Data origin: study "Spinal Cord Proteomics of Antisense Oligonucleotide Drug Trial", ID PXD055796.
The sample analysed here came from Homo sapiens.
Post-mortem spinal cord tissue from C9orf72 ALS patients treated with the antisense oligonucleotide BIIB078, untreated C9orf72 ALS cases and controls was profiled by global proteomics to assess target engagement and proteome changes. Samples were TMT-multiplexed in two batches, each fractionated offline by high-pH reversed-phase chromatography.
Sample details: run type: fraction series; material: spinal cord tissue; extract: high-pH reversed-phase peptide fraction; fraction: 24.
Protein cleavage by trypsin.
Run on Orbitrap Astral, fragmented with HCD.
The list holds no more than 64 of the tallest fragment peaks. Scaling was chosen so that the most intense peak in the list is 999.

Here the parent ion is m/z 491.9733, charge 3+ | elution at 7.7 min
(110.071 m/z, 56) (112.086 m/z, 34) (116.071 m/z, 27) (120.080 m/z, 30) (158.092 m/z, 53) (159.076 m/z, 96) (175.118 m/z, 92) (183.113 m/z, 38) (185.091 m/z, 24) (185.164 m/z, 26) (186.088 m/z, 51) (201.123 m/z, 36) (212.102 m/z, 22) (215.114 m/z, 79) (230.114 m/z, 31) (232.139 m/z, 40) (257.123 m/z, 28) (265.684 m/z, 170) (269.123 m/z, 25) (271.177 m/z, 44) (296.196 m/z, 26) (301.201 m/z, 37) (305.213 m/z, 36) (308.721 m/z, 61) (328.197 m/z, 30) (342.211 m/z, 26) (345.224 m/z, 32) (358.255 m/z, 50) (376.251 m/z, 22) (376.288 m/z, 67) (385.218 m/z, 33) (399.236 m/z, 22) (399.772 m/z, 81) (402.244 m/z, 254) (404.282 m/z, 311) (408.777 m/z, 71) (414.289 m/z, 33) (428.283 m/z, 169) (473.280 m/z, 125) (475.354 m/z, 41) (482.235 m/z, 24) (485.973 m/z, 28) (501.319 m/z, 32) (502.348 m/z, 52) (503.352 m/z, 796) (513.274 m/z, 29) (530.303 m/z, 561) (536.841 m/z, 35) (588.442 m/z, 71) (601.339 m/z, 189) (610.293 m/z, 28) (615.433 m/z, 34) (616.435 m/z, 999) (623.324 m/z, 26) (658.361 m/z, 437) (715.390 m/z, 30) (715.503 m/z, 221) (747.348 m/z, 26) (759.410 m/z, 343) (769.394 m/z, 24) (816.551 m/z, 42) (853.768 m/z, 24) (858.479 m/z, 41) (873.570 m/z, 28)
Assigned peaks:
- y1 +R, 175.118
- y2 +G, 232.139
- y3 +L, 345.224
- y4 +G, 402.244
- y5 +A, 473.280
- y6 +G, 530.303
- y7 +A, 601.339
- y8 +G, 658.361
- y9 +T, 759.410
- y10 +V, 858.479
- b1 +(tmtpro)-V, 404.282
- b2 +V, 503.352
- b3 +L, 616.435
- b4 +V, 715.503
- b5 +T, 816.551
- b6 +G, 873.570
- y1-NH3, 158.092
- y2-NH3, 215.114
- y3-NH3, 328.197
- y4-NH3, 385.218
- y6-NH3, 513.274
- a1, 376.288
- a2, 475.354
- a3, 588.442
- prec-H2O+++, 485.973
- int(TG), 159.076
- int(VT-H2O), 183.113
- int(GAG), 186.088
- int(VT), 201.123
- int(TGA-H2O), 212.102
- int(TGA), 230.114
- int(GAGA), 257.123
- Imm-R-NH3, 112.086
- tag ion, 305.213
Candidate sequences:
* (tmtpro)-VVLVTGAGAGLGR	very high
Theoretical neutral mass: 1472.9000 Da | Precursor error: -1.3 ppm | Intensity explained: 80% | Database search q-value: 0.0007 | Taxon: Homo sapiens | Neutral mass: 1472.898 Da | Residues whose order the peaks leave open: none